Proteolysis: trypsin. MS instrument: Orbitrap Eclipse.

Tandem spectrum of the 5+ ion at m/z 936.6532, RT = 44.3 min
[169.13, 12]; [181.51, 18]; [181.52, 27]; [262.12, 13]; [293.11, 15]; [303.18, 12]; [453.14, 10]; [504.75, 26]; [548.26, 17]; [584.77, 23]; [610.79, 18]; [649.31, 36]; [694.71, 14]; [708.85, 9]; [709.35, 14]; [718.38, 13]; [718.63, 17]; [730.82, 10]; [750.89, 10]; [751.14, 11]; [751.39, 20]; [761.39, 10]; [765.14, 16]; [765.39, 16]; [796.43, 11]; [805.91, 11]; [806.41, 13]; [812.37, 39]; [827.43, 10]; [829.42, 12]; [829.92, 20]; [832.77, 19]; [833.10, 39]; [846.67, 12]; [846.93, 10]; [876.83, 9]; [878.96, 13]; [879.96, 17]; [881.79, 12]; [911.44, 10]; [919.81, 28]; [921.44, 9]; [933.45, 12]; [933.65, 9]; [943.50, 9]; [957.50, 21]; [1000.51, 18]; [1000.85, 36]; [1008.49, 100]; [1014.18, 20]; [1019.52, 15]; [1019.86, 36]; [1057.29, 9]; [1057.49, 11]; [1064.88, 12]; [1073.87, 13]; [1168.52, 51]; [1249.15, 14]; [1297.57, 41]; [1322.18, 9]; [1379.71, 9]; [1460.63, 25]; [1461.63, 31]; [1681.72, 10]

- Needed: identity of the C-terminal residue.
  Arginine, R.

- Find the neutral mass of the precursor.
  Neutral mass: 4678.230 Da; formula: (m/z − 1.00728) × 5.

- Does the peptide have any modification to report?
  Affirmative: carbamidomethylation on C32.

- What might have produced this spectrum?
  DSKPNELHPAMPVLQVKPVTADQFNLEGYYEC(+57.02)PVYTNMQR, probability 99%

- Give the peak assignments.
  303.18 -> y2 | 548.26 -> y4 | 649.31 -> y5 | 812.37 -> y6 | 911.44 -> y7 | 1008.49 -> y8 | 504.75 -> y8++ | 1168.52 -> y9 | 584.77 -> y9++ | 1297.57 -> y10 | 1460.63 -> y11 | 730.82 -> y11++ | 921.44 -> b8 | 610.79 -> b11++ | 708.85 -> b13++ | 765.39 -> b14++ | 829.42 -> b15++ | 878.96 -> b16++ | 832.77 -> b23+++ | 1322.18 -> b24++ | 881.79 -> b24+++ | 919.81 -> b25+++ | 957.50 -> b26+++ | 1000.51 -> b27+++ | 1019.52 -> b28+++ | 1073.87 -> b29+++ | 262.12 -> int. FN | 293.11 -> int. YE | 453.14 -> int. YEC(+57.02) | 709.35 -> b13++ isotope | 829.92 -> b15++ isotope | 833.10 -> b23+++ isotope | 1000.85 -> b27+++ isotope | 1019.86 -> b28+++ isotope | 1461.63 -> y11 isotope

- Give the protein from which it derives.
  Dynein alpha chain, flagellar outer arm (ODA11, Q39610), residues 4423 to 4462; the same sequence is also encoded elsewhere (other genes: 1).

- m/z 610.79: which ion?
  m/z 610.79, ion b11++, the first 11 residues (DSKPNELHPAM), charge 2+.

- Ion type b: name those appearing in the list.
  b8, b11, b13, b14, b15, b16, b23, b24, b25, b26, b27, b28 and b29.

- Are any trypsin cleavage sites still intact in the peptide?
  None.